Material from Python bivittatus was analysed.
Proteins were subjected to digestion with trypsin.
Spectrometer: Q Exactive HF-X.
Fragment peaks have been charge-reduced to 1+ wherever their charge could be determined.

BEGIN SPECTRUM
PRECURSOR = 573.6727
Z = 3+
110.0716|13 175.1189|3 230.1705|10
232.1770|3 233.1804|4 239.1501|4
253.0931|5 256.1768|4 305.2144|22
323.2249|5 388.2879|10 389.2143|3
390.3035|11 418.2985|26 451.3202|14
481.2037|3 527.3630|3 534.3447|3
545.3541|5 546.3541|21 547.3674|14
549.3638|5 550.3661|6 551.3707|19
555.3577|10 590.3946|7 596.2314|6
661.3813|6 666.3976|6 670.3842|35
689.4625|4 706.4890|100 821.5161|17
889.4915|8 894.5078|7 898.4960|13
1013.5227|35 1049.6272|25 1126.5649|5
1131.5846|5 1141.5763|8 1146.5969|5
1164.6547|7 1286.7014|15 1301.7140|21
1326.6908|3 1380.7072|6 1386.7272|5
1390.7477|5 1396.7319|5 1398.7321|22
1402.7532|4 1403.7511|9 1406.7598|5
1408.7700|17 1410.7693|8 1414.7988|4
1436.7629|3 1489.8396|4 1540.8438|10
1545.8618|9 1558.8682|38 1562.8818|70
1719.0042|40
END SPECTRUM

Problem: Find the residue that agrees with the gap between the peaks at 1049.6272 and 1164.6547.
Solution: Subtraction gives 115.0275, which matches the residue mass of aspartate (D) (115.0269).

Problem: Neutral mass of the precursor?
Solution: Neutral mass: 1717.996 Da; formula: (m/z − 1.00728) × 3.

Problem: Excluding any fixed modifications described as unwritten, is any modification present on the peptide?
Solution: Yes, record a TMTpro tag on the N-terminus and a TMTpro tag on K9.

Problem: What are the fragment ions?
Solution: [(110.0716, "immonium H"), (253.0931, "int. HD"), (256.1768, "int. VR"), (305.2144, "cleaved tag"), (390.3035, "a1"), (418.2985, "b1"), (451.3202, "y1"), (481.2037, "int. HDID"), (527.3630, "a2"), (555.3577, "b2"), (590.3946, "y2-NH3"), (670.3842, "b3"), (689.4625, "y3-NH3"), (706.4890, "y3"), (821.5161, "y4"), (898.4960, "b5"), (1013.5227, "b6"), (1049.6272, "y6"), (1164.6547, "y7"), (1301.7140, "y8"), (1719.0042, "precursor")]

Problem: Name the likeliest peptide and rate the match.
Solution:
  [TMTpro]-IHDIDDVRK[TMTpro] 0.99

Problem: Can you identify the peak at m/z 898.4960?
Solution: The ion b5 gives the peak at m/z 898.4960; it corresponds to the first 5 residues (IHDID), charge 1+.

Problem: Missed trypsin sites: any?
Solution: Count: 1. Location: after R8.

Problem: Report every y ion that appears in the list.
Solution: y1, y3, y4, y6, y7 and y8.

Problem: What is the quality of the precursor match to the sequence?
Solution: Calculated m/z: 573.6730; error: -0.5 ppm.